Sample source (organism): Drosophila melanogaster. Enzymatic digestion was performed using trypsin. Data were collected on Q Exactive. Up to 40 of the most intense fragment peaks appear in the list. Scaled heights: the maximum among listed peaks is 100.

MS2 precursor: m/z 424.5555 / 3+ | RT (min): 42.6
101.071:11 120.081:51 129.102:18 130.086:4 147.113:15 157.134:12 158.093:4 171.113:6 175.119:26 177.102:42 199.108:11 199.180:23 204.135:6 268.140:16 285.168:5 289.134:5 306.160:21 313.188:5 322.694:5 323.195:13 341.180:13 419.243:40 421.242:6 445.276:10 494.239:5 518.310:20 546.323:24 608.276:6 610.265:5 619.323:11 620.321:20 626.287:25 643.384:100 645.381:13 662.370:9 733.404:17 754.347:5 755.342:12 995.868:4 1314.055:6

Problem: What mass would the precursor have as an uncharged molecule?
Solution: 1270.645 Da, from (m/z − 1.00728) × 3.

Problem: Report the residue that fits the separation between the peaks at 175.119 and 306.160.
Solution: Gap of 131.041 observed, consistent with residue mass 131.040 for methionine (M).

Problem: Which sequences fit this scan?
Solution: QRPEDQVLMR - firm

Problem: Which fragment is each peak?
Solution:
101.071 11 a1
120.081 51 ?
129.102 18 ?
130.086 4 ?
147.113 15 ?
157.134 12 ?
158.093 4 y1-NH3
171.113 6 ?
175.119 26 y1
177.102 42 ?
199.108 11 ?
199.180 23 ?
204.135 6 ?
268.140 16 b2-NH3
285.168 5 b2
289.134 5 y2-NH3
306.160 21 y2
313.188 5 ?
322.694 5 ?
323.195 13 ?
341.180 13 ?
419.243 40 y3
421.242 6 ?
445.276 10 ?
494.239 5 b4-NH3
518.310 20 y4
546.323 24 ?
608.276 6 b5-H2O
610.265 5 ?
619.323 11 ?
620.321 20 ?
626.287 25 b5
643.384 100 ?
645.381 13 ?
662.370 9 ?
733.404 17 ?
754.347 5 b6
755.342 12 ?
995.868 4 ?
1314.055 6 ?

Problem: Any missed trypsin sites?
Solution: None were missed.